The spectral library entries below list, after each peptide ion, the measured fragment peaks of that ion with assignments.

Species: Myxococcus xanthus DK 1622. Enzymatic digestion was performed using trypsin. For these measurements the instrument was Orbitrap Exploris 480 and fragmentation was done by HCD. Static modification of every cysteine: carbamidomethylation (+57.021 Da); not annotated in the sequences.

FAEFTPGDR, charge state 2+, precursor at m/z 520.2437
272.172	4	?
283.177	7	?
296.196	4	?
300.063	4	?
301.187	100	?
323.209	6	?
324.192	7	?
337.186	4	?
341.219	7	?
347.167	5	y3
348.155	15	b3
358.718	15	?
393.182	5	?
405.186	4	?
407.229	19	?
424.259	4	?
425.240	8	?
427.191	6	y4-NH3
432.227	4	?
434.240	6	?
434.743	6	?
444.220	46	y4
454.920	9	?
455.252	6	?
462.753	5	?
463.254	14	?
470.274	6	?
471.263	16	?
476.228	4	?
478.268	6	?
487.273	5	?
487.605	4	?
495.294	9	?
510.790	5	?
512.287	41	?
513.788	5	?
529.280	43	?
531.293	4	?
541.318	4	?
542.314	6	?
545.268	28	y5
600.317	20	?
633.347	6	?
662.363	5	?
674.329	4	y6-H2O
681.874	9	?
692.336	42	y6
695.387	4	?
701.365	40	?
723.386	15	?
745.391	6	?
746.415	4	?
777.387	7	?
782.395	4	?
783.387	5	?
800.433	36	?
803.368	8	y7-H2O
821.378	50	y7
844.453	5	?
854.399	4	?
892.415	20	y8
913.512	4	?
925.500	9	?
1026.559	4	?
Estimated confidence: 99%

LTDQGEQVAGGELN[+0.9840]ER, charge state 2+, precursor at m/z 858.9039
281.161	15	?
283.177	6	?
299.171	22	int QVA
304.162	29	y2
311.171	23	?
347.192	4	?
379.198	5	?
382.209	8	?
408.226	5	?
419.188	10	y3
439.233	5	?
450.234	13	?
521.276	11	?
532.278	6	y4
538.300	4	?
580.308	15	?
581.322	8	?
585.334	14	?
591.325	6	?
609.338	10	?
644.289	4	b6
655.693	11	?
656.023	10	?
661.321	4	y5
718.346	4	y6
753.424	16	?
759.084	5	?
759.407	4	?
775.359	25	y7
783.099	4	?
805.419	5	?
824.462	5	?
841.413	6	?
845.416	5	?
846.396	37	y8
850.395	6	p-NH3++
852.463	5	?
852.796	16	?
853.123	7	?
853.449	6	?
871.420	5	b8
934.508	7	?
935.011	10	?
945.467	15	y9
973.514	8	?
983.032	100	?
992.553	17	?
1018.548	15	?
1054.072	6	?
1054.557	8	?
1073.525	13	y10
1089.600	5	?
1138.120	28	?
1160.644	13	?
1161.633	8	?
1173.627	7	?
1174.134	14	?
1202.582	5	y11
1212.650	5	?
1259.589	15	y12
1381.746	5	?
1385.759	17	?
1387.742	5	?
1502.682	6	y14
Estimated confidence: 99%